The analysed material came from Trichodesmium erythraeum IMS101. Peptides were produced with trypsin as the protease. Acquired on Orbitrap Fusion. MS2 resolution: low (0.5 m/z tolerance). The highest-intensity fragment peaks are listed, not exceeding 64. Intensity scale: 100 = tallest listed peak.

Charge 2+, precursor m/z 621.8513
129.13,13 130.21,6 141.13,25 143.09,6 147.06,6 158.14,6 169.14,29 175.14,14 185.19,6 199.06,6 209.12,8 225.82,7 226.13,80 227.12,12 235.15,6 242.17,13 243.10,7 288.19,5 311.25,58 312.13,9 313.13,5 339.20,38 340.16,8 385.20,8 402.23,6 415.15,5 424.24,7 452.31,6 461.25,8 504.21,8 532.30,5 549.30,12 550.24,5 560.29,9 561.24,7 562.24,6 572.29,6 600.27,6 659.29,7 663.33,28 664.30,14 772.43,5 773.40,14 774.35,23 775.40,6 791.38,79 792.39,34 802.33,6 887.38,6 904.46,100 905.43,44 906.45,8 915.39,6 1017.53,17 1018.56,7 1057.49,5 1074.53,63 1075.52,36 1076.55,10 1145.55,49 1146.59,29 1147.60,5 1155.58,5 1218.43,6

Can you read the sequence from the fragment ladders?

A precursor at m/z 621.8513 with charge 2+ means a neutral mass of 1241.688 Da.

y series read C-terminus first; origin at water plus a proton (19.018):
y1 175.14: +156.12 = R
y2 288.19: +113.05 = L/I
y3 402.23: +114.04 = N
y4 549.30: +147.07 = F
y5 663.33: +114.03 = N
y6 791.38: +128.05 = K/Q
y7 904.46: +113.08 = L/I
y8 1017.53: +113.07 = L/I
y9 1074.53: +57.00 = G
y10 1145.55: +71.02 = A
Interval from the last y ion to the full peptide (MH+): 97.15 = P

Start at 1.007 (a proton) and follow the b series from the N-terminus:
b2 169.14: +168.13 = a gap that fits A + P (order open)
b3 226.13: +56.99 = G
b4 339.20: +113.07 = L/I
b5 452.31: +113.11 = L/I

The spectrum matches PAGIIQNFNLR, whose calculated mass is 1241.688 Da. The steps do not tell L from I or K from Q, so the letters chosen there are not shown by the ladders.

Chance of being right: 99%
Fragment ions: 141.13 = a2, 158.14 = y1-NH3, 169.14 = b2, 175.14 = y1, 226.13 = b3, 288.19 = y2, 311.25 = a4, 339.20 = b4, 385.20 = y3-NH3, 402.23 = y3, 424.24 = a5, 452.31 = b5, 532.30 = y4-NH3, 549.30 = y4, 550.24 = y4 isotope, 663.33 = y5, 664.30 = y5 isotope, 773.40 = y6-H2O, 774.35 = y6-NH3, 775.40 = y6-NH3 isotope, 791.38 = y6, 792.39 = y6 isotope, 887.38 = y7-NH3, 904.46 = y7, 905.43 = y7 isotope, 1017.53 = y8, 1018.56 = y8 isotope, 1057.49 = y9-NH3, 1074.53 = y9, 1075.52 = y9 isotope, 1145.55 = y10, 1146.59 = y10 isotope